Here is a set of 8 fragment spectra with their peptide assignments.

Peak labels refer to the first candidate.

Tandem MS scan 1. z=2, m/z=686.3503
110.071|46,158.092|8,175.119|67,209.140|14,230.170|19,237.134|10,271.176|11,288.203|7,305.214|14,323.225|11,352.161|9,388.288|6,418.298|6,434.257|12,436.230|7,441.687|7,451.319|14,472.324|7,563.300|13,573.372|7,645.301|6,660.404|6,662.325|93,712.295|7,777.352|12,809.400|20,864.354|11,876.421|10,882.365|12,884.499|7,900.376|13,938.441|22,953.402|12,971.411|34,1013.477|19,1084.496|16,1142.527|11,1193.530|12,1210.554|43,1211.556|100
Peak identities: 175.12 is y1 +R; 288.20 is y2 +L; 472.32 is y4 +AL; 573.37 is y5 +T; 660.40 is y6 +S; 809.40 is y7 +C[+45.9877]; 938.44 is y8 +E; 434.26 is b1 +[+304.2071]-E; 563.30 is b2 +E; 712.30 is b3 +C[+45.9877]; 900.38 is b5 +ST; 971.41 is b6 +A; 1084.50 is b7 +L; 158.09 is y1-NH3; 271.18 is y2-NH3; 882.37 is b5-H2O; 953.40 is b6-H2O; 305.21 is tag ion
Call: [+304.2071]-EEC[+45.9877]STALLR
Match probability: 0.90

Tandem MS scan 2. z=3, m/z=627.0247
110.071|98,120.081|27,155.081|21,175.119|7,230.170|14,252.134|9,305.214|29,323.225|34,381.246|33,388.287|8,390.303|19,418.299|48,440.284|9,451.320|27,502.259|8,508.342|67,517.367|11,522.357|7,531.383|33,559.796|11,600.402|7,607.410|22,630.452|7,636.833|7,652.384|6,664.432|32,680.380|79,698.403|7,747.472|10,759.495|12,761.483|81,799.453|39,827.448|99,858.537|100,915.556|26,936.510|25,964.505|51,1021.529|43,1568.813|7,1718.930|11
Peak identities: 451.32 is y1 +K[+304.2071]; 508.34 is y2 +G; 607.41 is y3 +V; 664.43 is y4 +G; 761.48 is y5 +P; 381.25 is y5^2; 858.54 is y6 +P; 915.56 is y7 +G; 418.30 is b1 +[+304.2071]-I; 531.38 is b2 +L; 680.38 is b3 +C[+45.9877]; 827.45 is b4 +F; 964.51 is b5 +H; 1021.53 is b6 +G; 559.80 is b7^2 +P; 636.83 is b9^2 +PG; 502.26 is b6-H2O^2; 390.30 is a1; 652.38 is a3; 799.45 is a4; 936.51 is a5; 155.08 is internal GP; 252.13 is internal GPP; 110.07 is immonium H; 120.08 is immonium F; 305.21 is tag ion
Call: [+304.2071]-ILC[+45.9877]FHGPPGVGK[+304.2071]
Match probability: 0.90

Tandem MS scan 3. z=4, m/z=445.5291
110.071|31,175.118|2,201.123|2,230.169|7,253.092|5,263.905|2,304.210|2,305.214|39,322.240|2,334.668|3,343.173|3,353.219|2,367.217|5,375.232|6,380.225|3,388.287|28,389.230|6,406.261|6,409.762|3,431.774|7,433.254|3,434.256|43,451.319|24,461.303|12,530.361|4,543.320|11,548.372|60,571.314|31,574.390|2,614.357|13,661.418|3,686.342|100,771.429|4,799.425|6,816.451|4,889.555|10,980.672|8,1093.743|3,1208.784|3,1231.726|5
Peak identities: 451.32 is y1 +K(tmtpro); 548.37 is y2 +P; 980.67 is y3 +K(tmtpro); 1208.78 is y5 +DL; 434.26 is b1 +(tmtpro)-E; 571.31 is b2 +H; 686.34 is b3 +D; 799.43 is b4 +L; 1231.73 is b5 +K(tmtpro); 530.36 is y2-H2O; 334.67 is b3-H2O^2; 406.26 is a1; 543.32 is a2; 771.43 is a4; 253.09 is internal HD; 661.42 is internal DLK(tmtpro); 110.07 is immonium H; 305.21 is tag ion
Call: (tmtpro)-EHDLK(tmtpro)PK(tmtpro)
Match probability: 0.99
Modified residues: a TMTpro tag on the N-terminus, a TMTpro tag on K5 and a TMTpro tag on K7
Residues the ladder does not order: none

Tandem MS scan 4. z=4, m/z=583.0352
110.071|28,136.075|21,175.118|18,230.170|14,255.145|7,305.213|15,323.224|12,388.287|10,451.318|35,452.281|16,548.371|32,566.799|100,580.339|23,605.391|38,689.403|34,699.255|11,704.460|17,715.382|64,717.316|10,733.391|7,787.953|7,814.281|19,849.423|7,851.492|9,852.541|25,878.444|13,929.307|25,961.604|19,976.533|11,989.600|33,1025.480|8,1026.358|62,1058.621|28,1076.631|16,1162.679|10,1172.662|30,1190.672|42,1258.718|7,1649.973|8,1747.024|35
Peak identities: 175.12 is y1 +R; 699.26 is y5; 814.28 is y6 +D; 929.31 is y7 +D; 1026.36 is y8 +P; 852.54 is b2 +[+304.2071]-K[+304.2071]D; 989.60 is b3 +H; 1076.63 is b4 +S; 1190.67 is b5 +N; 255.15 is y2-NH3; 1058.62 is b4-H2O; 1172.66 is b5-H2O; 961.60 is a3; 1162.68 is a5; 110.07 is immonium H; 136.08 is immonium Y; 305.21 is tag ion
Call: [+304.2071]-K[+304.2071]DHSNLPDDDYC[+45.9877]PR
Match probability: 0.90

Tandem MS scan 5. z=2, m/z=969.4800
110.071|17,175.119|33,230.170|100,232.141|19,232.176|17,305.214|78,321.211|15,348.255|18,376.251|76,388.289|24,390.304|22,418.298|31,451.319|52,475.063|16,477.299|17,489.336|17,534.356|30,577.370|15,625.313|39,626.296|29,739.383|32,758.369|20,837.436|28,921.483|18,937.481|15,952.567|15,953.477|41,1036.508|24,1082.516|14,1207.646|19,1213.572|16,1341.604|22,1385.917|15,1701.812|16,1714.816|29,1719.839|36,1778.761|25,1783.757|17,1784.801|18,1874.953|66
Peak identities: 451.32 is y1 +K[+304.2071]; 376.25 is b1 +[+304.2071]-A; 477.30 is b2 +T; 626.30 is b3 +C[+45.9877]; 739.38 is b4 +L; 953.48 is b6 +VD; 1082.52 is b7 +E; 534.36 is y2-CH4SO; 921.48 is y5-CH4SO; 1036.51 is y6-CH4SO; 348.26 is a1; 937.48 is parent-CH4SO^2; 305.21 is tag ion
Call: [+304.2071]-ATC[+45.9877]LVDEEEM[+15.9949]K[+304.2071]
Match probability: 0.90

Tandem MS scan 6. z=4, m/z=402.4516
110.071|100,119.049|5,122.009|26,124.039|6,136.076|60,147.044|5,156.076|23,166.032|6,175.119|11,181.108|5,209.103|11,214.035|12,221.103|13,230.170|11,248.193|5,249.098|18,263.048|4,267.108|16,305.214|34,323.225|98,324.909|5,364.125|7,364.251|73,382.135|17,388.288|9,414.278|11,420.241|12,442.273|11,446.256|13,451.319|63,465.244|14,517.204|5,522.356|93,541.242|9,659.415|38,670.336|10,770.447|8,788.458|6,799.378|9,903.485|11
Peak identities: 451.32 is y1 +K[+304.2071]; 522.36 is y2 +A; 659.42 is y3 +H; 788.46 is y4 +E; 903.49 is y5 +D; 541.24 is b2 +[+304.2071]-C[+45.9877]S; 770.45 is y4-H2O; 181.11 is internal HA-CO; 209.10 is internal HA; 249.10 is internal EH-H2O; 267.11 is internal EH; 364.13 is internal DEH-H2O; 382.14 is internal DEH; 110.07 is immonium H; 136.08 is immonium Y; 305.21 is tag ion
Call: [+304.2071]-C[+45.9877]SYDEHAK[+304.2071]
Match probability: 0.90

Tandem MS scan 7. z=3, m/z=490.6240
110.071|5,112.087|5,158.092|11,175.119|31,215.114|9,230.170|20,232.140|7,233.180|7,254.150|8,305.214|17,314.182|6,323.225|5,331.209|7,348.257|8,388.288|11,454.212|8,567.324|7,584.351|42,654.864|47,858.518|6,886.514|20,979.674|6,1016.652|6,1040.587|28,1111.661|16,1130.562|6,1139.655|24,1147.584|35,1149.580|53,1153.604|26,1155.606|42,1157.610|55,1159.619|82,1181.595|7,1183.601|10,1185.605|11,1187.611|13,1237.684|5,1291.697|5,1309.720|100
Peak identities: 175.12 is y1 +R; 232.14 is y2 +G; 331.21 is y3 +V; 584.35 is y6 +PGV; 1016.65 is y7 +K[+304.2071]; 454.21 is b1 +[+304.2071]-C[+45.9877]; 886.51 is b2 +K[+304.2071]; 1040.59 is b4 +PG; 1139.66 is b5 +V; 158.09 is y1-NH3; 215.11 is y2-NH3; 314.18 is y3-NH3; 567.32 is y6-NH3; 858.52 is a2; 1111.66 is a5; 254.15 is internal PGV; 112.09 is immonium R-NH3; 305.21 is tag ion
Call: [+304.2071]-C[+45.9877]K[+304.2071]PGVVGR
Match probability: 0.90

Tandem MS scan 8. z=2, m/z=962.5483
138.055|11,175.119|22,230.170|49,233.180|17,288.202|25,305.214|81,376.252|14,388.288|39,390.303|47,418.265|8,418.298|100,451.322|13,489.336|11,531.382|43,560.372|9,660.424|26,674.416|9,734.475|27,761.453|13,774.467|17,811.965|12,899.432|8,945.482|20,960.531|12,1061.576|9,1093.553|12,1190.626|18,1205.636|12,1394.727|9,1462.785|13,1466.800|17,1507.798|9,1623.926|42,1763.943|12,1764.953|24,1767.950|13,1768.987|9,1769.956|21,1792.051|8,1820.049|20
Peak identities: 734.48 is y4; 418.30 is b1 +(tmtpro)-I; 531.38 is b2 +I; 660.42 is b3 +E; 774.47 is b4 +N; 960.53 is b6 +GE; 1061.58 is b7 +T; 1190.63 is b8 +E; 811.97 is b9^2 +K(tmtpro); 390.30 is a1; 305.21 is tag ion
Call: (tmtpro)-IIENGETEK(tmtpro)PVS
Match probability: 0.99
Modified residues: a TMTpro tag on the N-terminus and a TMTpro tag on K9
Residues the ladder does not order: G5-E6, P10-S12

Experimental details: Sample: Mus musculus. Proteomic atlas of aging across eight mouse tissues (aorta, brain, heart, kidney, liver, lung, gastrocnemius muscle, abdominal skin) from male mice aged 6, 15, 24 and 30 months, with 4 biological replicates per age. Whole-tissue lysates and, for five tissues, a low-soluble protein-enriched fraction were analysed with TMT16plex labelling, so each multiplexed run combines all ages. Proteolytic enzyme: trypsin. The instrument used was Orbitrap Fusion Lumos.